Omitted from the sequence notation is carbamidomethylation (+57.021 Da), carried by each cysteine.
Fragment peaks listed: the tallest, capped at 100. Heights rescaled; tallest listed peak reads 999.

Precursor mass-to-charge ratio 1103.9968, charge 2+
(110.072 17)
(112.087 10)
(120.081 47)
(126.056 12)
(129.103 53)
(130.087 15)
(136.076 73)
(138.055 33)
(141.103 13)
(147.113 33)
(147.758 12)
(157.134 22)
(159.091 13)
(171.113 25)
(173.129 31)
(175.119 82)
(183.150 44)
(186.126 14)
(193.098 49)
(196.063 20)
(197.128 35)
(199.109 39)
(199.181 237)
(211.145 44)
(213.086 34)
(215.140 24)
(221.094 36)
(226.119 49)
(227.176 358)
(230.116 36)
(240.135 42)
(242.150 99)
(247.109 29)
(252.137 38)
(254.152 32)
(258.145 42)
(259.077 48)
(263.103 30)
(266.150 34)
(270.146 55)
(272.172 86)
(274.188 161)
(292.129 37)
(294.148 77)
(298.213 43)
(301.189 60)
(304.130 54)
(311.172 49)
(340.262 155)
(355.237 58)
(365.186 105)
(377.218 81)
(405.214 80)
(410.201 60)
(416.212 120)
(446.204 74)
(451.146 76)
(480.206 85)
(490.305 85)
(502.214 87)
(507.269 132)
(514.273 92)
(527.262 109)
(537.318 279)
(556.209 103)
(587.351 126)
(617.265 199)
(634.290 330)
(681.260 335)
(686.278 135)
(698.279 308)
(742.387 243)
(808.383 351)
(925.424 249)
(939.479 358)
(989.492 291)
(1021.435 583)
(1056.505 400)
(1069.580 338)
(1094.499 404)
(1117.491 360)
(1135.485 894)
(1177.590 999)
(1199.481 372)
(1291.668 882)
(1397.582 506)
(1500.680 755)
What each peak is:
147.11: y1 +K
294.15: y2 +M(+15.99)
365.19: y3 +A
480.21: y4 +D
698.28: y5 +W(+31.99)
925.42: y7 +NI
1199.48: y9 +NC
227.18: b2 +LL
340.26: b3 +L
129.10: y1-H2O
130.09: y1-NH3
301.19: y3-CH4SO
416.21: y4-CH4SO
681.26: y5-NH3
1135.49: y9-CH4SO
1397.58: y11-CH4SO
199.18: a2
120.08: imm(F)
136.08: imm(Y)
159.09: imm(W)
Likeliest peptide: LLLAGYDDFNCNIW(+31.99)DAM(+15.99)K
P(correct): 90%
Mods: dioxidation on W14 and oxidation on M17 | Molecular formula: C97H143N23O32S2 | Share of listed intensity explained: 30% | Species: Homo sapiens | Neutral mass: 2205.979 Da

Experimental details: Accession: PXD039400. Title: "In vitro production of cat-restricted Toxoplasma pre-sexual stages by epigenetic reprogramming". Organisms in this study: Homo sapiens and Toxoplasma gondii RH. Conditions of this sample: strain: RH AP2XII-1 mAID / AP2XI-2 mAID; material: infected human foreskin fibroblast cells; genotype: AP2XII-1 and AP2XI-2 conditional double knockdown (auxin-inducible degron); treatment: indole-3-acetic acid (AP2 depletion); time: 48 h; medium: DMEM with 10% fetal bovine serum. The proteins were cleaved with trypsin. Measurements were performed with Q Exactive HF as the instrument.